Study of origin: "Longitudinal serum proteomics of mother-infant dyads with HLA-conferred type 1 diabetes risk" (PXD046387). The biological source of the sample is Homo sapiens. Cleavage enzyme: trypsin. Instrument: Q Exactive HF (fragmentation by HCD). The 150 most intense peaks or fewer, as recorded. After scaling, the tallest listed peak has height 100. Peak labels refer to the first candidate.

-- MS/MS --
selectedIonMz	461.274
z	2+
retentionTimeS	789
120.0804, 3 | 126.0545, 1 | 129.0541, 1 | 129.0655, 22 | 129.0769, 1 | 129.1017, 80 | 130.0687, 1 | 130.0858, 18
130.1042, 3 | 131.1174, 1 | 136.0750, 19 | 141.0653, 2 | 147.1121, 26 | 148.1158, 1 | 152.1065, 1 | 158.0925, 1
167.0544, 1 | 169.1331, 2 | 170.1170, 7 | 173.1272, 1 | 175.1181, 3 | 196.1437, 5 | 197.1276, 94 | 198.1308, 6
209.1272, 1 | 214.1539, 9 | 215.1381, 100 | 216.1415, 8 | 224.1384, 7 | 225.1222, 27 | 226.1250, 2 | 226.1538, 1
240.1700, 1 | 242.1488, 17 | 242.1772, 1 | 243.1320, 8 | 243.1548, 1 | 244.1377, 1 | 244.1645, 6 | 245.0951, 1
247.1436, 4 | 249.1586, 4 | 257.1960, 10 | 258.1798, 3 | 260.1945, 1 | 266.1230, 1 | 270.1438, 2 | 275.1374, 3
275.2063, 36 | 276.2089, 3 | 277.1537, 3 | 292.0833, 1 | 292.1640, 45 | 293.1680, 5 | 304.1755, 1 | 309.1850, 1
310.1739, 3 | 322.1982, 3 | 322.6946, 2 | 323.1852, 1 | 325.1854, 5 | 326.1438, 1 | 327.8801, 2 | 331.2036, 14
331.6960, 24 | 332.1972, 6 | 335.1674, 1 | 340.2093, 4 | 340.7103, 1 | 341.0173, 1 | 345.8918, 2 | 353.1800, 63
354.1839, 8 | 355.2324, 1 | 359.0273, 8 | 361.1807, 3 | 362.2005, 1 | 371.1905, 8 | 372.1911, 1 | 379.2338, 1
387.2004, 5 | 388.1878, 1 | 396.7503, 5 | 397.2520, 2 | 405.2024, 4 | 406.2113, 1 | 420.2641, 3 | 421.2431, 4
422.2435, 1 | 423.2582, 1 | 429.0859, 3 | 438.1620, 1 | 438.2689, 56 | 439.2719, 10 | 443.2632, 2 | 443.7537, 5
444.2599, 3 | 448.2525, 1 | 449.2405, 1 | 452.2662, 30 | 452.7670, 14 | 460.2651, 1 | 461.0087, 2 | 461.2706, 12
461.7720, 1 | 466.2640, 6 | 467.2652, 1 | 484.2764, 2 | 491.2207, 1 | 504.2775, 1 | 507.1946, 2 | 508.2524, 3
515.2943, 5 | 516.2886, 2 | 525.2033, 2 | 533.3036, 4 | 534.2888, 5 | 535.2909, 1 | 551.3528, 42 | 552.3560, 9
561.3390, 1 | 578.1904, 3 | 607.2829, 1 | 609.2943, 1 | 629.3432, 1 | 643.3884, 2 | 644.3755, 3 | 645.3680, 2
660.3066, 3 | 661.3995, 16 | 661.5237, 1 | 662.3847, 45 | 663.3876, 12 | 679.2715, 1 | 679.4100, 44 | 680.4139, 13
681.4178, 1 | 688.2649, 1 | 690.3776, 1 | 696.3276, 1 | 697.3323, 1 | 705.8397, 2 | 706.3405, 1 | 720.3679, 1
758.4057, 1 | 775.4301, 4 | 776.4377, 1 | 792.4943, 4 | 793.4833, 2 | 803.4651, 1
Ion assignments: [(129.1017, "y1-H2O"), (130.0858, "y1-NH3"), (130.1042, "y1-H2O isotope"), (136.0750, "imm. Y"), (147.1121, "y1"), (148.1158, "y1 isotope"), (214.1539, "internal IQ-CO"), (215.1381, "a2"), (216.1415, "a2 isotope"), (225.1222, "b2-H2O"), (226.1250, "b2-H2O isotope"), (242.1488, "internal IQ"), (243.1320, "b2"), (243.1548, "internal IQ isotope"), (244.1377, "b2 isotope"), (249.1586, "internal IY-CO"), (257.1960, "y2-H2O"), (258.1798, "y2-NH3"), (275.2063, "y2"), (276.2089, "y2 isotope"), (277.1537, "internal IY"), (292.1640, "internal YK"), (293.1680, "internal YK isotope"), (331.6960, "y5-NH3++"), (332.1972, "y5-NH3++ isotope"), (340.2093, "y5++"), (340.7103, "y5++ isotope"), (353.1800, "b3-H2O"), (354.1839, "b3-H2O isotope"), (355.2324, "internal IQI"), (371.1905, "b3"), (372.1911, "b3 isotope"), (396.7503, "y6++"), (397.2520, "y6++ isotope"), (421.2431, "y3-NH3"), (422.2435, "y3-NH3 isotope"), (438.2689, "y3"), (439.2719, "y3 isotope"), (452.2662, "p-H2O++"), (452.7670, "p-H2O++ isotope"), (461.2706, "p++"), (461.7720, "p++ isotope"), (466.2640, "b4-H2O"), (467.2652, "b4-H2O isotope"), (484.2764, "b4"), (533.3036, "internal QIYK"), (551.3528, "y4"), (552.3560, "y4 isotope"), (662.3847, "y5-NH3"), (663.3876, "y5-NH3 isotope"), (679.4100, "y5"), (680.4139, "y5 isotope"), (681.4178, "y5 2nd isotope"), (758.4057, "b6-NH3"), (775.4301, "b6"), (776.4377, "b6 isotope"), (792.4943, "y6")]
Rank 1: EIQIYKK, probability 0.99
Modifications: none
Monoisotopic mass: 920.5331 Da
Cleavages seen: 6 of 6
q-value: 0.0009
Protein match: Apolipoprotein B-100 (APOB, P04114)
Organism: Homo sapiens
Order not shown by the fragments: none
Probably mixed in: HQDGSYSTFGER/3 at m/z 461.87, with y1 175.1181, b2 266.1230, y3 361.1807, y4 508.2524, b5 525.2033, y5 609.2943, b6 688.2649, y6 696.3276